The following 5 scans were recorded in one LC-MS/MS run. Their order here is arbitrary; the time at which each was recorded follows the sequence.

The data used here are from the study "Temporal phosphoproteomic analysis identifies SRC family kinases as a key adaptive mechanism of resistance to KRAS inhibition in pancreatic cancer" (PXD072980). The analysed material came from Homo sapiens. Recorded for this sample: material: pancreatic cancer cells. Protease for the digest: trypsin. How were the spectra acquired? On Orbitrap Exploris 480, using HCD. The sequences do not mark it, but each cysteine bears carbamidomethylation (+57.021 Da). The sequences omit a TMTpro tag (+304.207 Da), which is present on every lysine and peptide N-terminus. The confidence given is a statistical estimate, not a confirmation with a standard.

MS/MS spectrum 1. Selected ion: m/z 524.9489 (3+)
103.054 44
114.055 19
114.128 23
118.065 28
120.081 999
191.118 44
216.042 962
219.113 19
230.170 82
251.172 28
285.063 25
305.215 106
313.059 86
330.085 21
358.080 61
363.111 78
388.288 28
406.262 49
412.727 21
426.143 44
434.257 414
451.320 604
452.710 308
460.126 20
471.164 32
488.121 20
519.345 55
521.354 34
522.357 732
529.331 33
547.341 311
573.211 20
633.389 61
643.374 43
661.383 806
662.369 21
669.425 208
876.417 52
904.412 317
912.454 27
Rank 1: ELNY[Phospho]FAK
Posterior probability: 0.99
Fragment matches:
120.081 → Imm-F
191.118 → FA-28 internal
216.042 → Imm-Y(ph)
219.113 → FA internal
305.215 → whole tag
330.085 → NY[Phospho]-28 internal
358.080 → NY[Phospho] internal
406.262 → a1
434.257 → b1
451.320 → y1
471.164 → LNY[Phospho] internal
519.345 → a2
522.357 → y2
529.331 → b2-18
547.341 → b2
633.389 → a3
643.374 → b3-18
661.383 → b3
669.425 → y3
876.417 → a4
904.412 → b4
912.454 → y4
Elution time: 83.2 minutes

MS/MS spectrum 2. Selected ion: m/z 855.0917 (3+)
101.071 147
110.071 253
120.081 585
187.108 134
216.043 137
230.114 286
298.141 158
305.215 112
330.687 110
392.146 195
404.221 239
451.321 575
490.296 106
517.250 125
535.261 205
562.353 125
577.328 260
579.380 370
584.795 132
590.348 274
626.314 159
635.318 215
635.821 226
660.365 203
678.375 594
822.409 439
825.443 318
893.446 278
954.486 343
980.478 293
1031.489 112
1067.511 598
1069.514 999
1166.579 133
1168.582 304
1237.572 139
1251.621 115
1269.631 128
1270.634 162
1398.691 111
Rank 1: NASTFEDVTQVSSAY[Phospho]QK
Posterior probability: 0.99
Fragment matches:
101.071 → Imm-Q
120.081 → Imm-F
187.108 → VS internal
216.043 → Imm-Y(ph)
230.114 → TQ internal
305.215 → whole tag
392.146 → FED internal
451.321 → y1
490.296 → b2
562.353 → y2-17
577.328 → b3
579.380 → y2
660.365 → b4-18
678.375 → b4
822.409 → y3
825.443 → b5
893.446 → y4
954.486 → b6
980.478 → y5
1067.511 → y6
1069.514 → b7
1166.579 → y7
1168.582 → b8
1251.621 → b9-18
1269.631 → b9
1270.634 → b9+i
Elution time: 82.1 minutes

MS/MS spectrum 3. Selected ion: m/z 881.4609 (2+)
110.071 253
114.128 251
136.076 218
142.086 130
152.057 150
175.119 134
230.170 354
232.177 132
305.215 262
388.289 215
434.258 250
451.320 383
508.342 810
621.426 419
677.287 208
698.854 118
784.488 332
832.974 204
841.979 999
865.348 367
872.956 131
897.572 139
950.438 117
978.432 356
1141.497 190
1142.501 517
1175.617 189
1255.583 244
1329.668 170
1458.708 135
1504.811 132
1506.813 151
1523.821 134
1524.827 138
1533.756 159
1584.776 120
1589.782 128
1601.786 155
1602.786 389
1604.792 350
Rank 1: EY[Phospho]GMIYLGK
Posterior probability: 0.99
Fragment matches:
136.076 → Imm-Y
305.215 → whole tag
434.258 → b1
451.320 → y1
508.342 → y2
621.426 → y3
677.287 → b2
784.488 → y4
865.348 → b4
872.956 → parent-17^2
897.572 → y5
950.438 → a5
978.432 → b5
1141.497 → b6
Elution time: 98.8 minutes

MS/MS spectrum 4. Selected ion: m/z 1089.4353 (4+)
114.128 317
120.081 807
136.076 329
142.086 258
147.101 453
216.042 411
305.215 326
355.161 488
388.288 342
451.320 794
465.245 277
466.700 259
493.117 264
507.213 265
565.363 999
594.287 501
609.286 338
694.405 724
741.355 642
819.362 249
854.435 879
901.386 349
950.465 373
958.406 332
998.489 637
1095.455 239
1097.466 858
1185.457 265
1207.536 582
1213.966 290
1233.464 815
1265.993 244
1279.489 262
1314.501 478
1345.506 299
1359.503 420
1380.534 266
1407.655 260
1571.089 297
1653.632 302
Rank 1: CEFCGCDFSGEAYESHEGMCPQESVY[Phospho]CENK
Posterior probability: 0.98
Fragment matches:
120.081 → Imm-F
136.076 → Imm-Y
216.042 → Imm-Y(ph)
305.215 → whole tag
355.161 → PQE internal
451.320 → y1
465.245 → b1
493.117 → CGCD internal
565.363 → y2
594.287 → b2
694.405 → y3
741.355 → b3
819.362 → y10^2
854.435 → y4
901.386 → b4
958.406 → b5
1097.466 → y5
1185.457 → b17^2
1213.966 → b18^2
1233.464 → b7
1279.489 → b19^2
1359.503 → b20^2
1380.534 → b8
1571.089 → b24-18^2
1653.632 → b11
Elution time: 87.2 minutes

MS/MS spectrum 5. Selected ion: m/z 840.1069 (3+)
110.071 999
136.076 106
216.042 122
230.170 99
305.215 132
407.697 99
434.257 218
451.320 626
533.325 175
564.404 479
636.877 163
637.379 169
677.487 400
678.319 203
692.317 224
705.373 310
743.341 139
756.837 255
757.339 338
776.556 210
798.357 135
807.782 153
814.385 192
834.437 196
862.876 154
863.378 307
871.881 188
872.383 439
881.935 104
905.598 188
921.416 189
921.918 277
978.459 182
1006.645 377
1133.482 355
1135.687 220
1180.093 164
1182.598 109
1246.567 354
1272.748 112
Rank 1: EVGDY[Phospho]GQLHETEVLLK
Posterior probability: 0.99
Fragment matches:
110.071 → Imm-H
136.076 → Imm-Y
216.042 → Imm-Y(ph)
305.215 → whole tag
434.257 → b1
451.320 → y1
533.325 → b2
564.404 → y2
636.877 → y8^2
637.379 → y8^2+i
677.487 → y3
692.317 → b9^2
705.373 → b4
756.837 → b10^2
757.339 → b10^2+i
776.556 → y4
798.357 → b11-18^2
834.437 → parent-17^3
862.876 → b12-18^2
863.378 → b12-18^2+i
871.881 → b12^2
905.598 → y5
921.416 → b13^2
921.918 → b13^2+i
1006.645 → y6
1133.482 → b7
1135.687 → y7
1246.567 → b8
1272.748 → y8
Elution time: 96.0 minutes